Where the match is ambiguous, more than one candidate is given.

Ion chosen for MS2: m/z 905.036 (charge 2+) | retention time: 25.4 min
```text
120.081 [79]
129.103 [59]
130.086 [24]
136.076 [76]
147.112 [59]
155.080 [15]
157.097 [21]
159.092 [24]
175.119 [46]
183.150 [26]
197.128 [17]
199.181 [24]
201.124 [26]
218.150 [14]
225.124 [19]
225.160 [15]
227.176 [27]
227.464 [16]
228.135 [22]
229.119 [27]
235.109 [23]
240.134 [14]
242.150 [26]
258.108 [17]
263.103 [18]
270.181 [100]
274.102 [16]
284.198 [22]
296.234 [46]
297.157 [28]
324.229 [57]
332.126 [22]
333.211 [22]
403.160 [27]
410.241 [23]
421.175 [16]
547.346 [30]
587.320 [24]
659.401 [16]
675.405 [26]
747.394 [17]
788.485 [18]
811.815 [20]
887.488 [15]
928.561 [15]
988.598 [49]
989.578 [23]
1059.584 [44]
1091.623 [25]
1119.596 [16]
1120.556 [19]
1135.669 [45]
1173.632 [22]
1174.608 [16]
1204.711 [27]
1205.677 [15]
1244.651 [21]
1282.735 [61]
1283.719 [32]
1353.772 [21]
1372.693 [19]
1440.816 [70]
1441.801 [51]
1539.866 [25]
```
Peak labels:
  147.112 y1
  333.211 y3
  547.346 y5
  675.405 y6
  788.485 y7
  988.598 y9
  1135.669 y10
  1282.735 y11
  1353.772 y12
  1440.816 y13
  1539.866 y14
  157.097 b2
  270.181 b3
  130.086 y1-NH3
  129.103 a2
  120.081 F immonium
Sequence: GVIVSAFFSLLQTLSVK [99%]
Theoretical neutral mass: 1808.0448 Da
Observed mass: 1808.057 Da
Residues the ladder does not order: G1-V2, S9-L10, T13-L14, S15-V16

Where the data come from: Sample details: strain: H9c2. The digest was prepared with trypsin. The peptide ions were fragmented by HCD.